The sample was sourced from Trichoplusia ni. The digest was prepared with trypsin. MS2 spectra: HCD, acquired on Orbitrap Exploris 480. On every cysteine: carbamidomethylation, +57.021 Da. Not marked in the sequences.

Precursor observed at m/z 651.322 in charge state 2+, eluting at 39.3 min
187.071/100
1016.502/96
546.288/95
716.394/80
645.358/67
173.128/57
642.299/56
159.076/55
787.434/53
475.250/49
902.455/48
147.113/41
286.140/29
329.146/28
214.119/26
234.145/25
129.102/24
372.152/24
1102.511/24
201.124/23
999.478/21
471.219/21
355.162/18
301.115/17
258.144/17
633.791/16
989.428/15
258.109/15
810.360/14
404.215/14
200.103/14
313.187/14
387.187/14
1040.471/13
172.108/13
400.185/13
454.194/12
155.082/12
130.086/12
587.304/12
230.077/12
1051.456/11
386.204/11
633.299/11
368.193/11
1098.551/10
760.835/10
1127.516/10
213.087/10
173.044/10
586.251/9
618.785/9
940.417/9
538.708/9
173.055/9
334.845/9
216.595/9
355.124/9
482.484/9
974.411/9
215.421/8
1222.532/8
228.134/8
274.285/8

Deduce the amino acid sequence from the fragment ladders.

The neutral mass of the precursor (m/z 651.322, 2+) is 1300.629 Da.

Take water plus a proton (19.018) as the start and read the y series from the C-terminus:
y1 147.113: +128.095 = K
y3 404.215: +257.102 = a gap (could be A + W, or C(+57.02) + P, or E + Q, in either order)
y4 475.250: +71.035 = A
y5 546.288: +71.038 = A
y6 645.358: +99.070 = V
y7 716.394: +71.036 = A
y8 787.434: +71.040 = A
y9 902.455: +115.021 = D
y10 1016.502: +114.047 = N
The gap from the last y ion to the whole peptide (MH+) is 285.13, which corresponds to a gap (could be E + R, or V + W, in either order)

In the b series, reading runs from the N-terminus and begins at a proton (1.007):
b? 187.071: +186.064 = a gap (could be W, or A + D, or E + G, in either order)
b? 286.140: +99.069 = V
b? 400.185: +114.045 = N
b? 586.251: +186.066 = a gap (could be W, or A + D, or E + G, in either order)

These singly charged ions give only part of the sequence: {186.064}VNDAAVAA{257.102}K.

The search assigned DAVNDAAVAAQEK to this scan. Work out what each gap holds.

Gap 186.064 -> DA (186.064)
Gap 257.102 -> QE (257.101)
Calculated mass 1300.626 Da; observed 1300.629 Da.

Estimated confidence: 99%
Fragment annotation: y(1)-18 = 129.102, y(1)-17 = 130.086, y(1) = 147.113, a(2) = 159.076, int AQ-28 = 172.108, b(2) = 187.071, int AQ = 200.103, int VN = 214.119, int ND = 230.077, int QE = 258.109, a(3) = 258.144, b(3) = 286.140, int NDA = 301.115, int AAVA = 313.187, int VND = 329.146, int NDAA = 372.152, y(3)-18 = 386.204, y(3)-17 = 387.187, b(4) = 400.185, y(3) = 404.215, y(4) = 475.250, y(5) = 546.288, b(6) = 586.251, y(6) = 645.358, y(7) = 716.394, y(8) = 787.434, b(9)-17 = 810.360, y(9) = 902.455, y(10)-17 = 999.478, y(10) = 1016.502, y(11)-17 = 1098.551